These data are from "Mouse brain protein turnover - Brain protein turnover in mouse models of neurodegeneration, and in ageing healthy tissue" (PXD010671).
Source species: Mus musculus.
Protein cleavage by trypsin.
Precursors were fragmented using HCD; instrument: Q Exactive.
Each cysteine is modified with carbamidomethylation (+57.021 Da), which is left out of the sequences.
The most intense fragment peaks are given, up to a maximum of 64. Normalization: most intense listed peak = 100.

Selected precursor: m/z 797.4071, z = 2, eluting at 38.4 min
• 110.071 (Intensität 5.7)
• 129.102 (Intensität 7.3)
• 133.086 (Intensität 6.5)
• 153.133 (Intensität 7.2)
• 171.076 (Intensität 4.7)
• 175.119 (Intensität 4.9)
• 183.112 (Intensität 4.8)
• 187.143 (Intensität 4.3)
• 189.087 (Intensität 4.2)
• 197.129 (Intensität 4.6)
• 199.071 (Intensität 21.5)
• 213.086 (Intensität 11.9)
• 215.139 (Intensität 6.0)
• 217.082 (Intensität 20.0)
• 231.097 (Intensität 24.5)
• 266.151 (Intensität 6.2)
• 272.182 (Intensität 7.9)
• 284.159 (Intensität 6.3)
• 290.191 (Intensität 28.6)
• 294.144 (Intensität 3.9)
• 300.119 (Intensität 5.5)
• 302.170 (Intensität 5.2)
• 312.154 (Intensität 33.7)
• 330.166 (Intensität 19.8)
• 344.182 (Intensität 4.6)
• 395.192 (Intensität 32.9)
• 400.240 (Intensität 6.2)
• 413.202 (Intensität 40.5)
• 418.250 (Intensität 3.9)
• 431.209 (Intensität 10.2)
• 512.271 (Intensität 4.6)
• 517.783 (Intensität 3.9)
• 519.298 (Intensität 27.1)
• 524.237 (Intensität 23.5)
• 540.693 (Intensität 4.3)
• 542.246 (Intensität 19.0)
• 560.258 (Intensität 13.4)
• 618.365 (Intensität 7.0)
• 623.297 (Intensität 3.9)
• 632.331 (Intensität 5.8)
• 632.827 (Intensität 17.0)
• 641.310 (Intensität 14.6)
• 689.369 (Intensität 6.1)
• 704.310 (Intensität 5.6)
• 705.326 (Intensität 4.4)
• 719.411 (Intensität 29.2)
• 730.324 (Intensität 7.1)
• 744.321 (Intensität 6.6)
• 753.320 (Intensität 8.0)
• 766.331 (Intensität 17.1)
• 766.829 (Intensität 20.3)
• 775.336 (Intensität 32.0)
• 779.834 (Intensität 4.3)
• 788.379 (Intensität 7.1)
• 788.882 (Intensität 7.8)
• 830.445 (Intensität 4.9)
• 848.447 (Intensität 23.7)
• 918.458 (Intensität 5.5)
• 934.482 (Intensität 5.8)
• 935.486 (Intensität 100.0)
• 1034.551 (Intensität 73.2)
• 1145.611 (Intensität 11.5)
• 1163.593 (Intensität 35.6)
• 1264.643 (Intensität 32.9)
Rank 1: ESLTEVSETVTQHK(+6.02) - 99%
Mass error: +0.5 ppm
Explained intensity: 73%
Protein: Reticulon-4 (Rtn4, Q99P72)
Location: 747-760
Organism: Mus musculus
Measured neutral mass: 1592.800 Da
Residues the ladder does not order: E1-S2
Assigned peaks:
- imm H, 110.07
- y1, 153.13
- internal-LT-CO, 187.14
- a2, 189.09
- internal-LT-H2O, 197.13
- b2-H2O, 199.07
- internal-TE-H2O, 213.09
- internal-LT, 215.14
- b2, 217.08
- internal-TE, 231.10
- y2-H2O, 272.18
- y2, 290.19
- a3, 302.17
- b3-H2O, 312.15
- b3, 330.17
- internal-LTE, 344.18
- y3-H2O, 400.24
- b4-H2O, 413.20
- y3, 418.25
- b4, 431.21
- y9^2, 517.78
- y4, 519.30
- b5-H2O, 542.25
- b5, 560.26
- y5, 618.37
- y11^2, 632.83
- b6-H2O, 641.31
- y12^2, 689.37
- y6, 719.41
- parent-NH3^2, 788.88
- y7-H2O, 830.45
- y7, 848.45
- y8-NH3, 918.46
- y8, 935.49
- y9, 1034.55
- y10, 1163.59
- y11, 1264.64